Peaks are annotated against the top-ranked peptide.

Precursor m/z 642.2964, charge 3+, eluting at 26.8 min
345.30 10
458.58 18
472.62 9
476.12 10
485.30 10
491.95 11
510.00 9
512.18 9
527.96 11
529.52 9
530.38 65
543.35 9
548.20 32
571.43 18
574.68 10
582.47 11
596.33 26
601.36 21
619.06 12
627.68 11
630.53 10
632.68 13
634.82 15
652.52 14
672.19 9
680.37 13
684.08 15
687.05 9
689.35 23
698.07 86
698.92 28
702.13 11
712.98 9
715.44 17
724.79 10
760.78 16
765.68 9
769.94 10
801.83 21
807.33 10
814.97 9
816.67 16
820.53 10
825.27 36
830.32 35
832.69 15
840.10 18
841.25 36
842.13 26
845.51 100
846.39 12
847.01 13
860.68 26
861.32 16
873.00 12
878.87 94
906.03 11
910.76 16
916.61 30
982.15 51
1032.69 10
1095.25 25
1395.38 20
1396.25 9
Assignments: 698.07 = b(14)(2+); 530.38 = y(4); 982.15 = b(10); 825.27 = y(15)(2+); 830.32 = y(7); 548.20 = b(11)(2+); 860.68 = y(16)(2+); 1095.25 = b(11); 689.35 = b(14)-H2O(2+); 601.36 = y(5); 1395.38 = b(14); 840.10 = b(8); 760.78 = y(14)(2+); 491.95 = b(10)(2+); 476.12 = b(5); 1396.25 = b(14) isotope; 512.18 = y(4)-H2O; 543.35 = y(10)(2+)
Rank 1: GFAEASNYAAIDNAPEER
Est. probability: 99%
Chemical formula: C82H121N23O31; Intensity explained: 38%; Bond coverage: 9 of 17; Protein match: Elongation factor Tu (tuf, A0A2T5IP87); Taxon: Trichococcus patagoniensis; Measured neutral mass: 1923.867 Da; Order not shown by the fragments: G1-F2, S6-Y8, D12-N13, P15-R18

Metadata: organism=Trichococcus patagoniensis. Cells lysed by French press; 40 µg protein run briefly on SDS gel, Coomassie stained, reduced and carbamidomethylated, cut into 4 slices, in-gel trypsin digestion; nanoLC–LTQ-Orbitrap XL MS/MS. Proteolysis was carried out with trypsin. Method used for fragmentation: CID. Expect fragment mass errors of up to 0.5 m/z.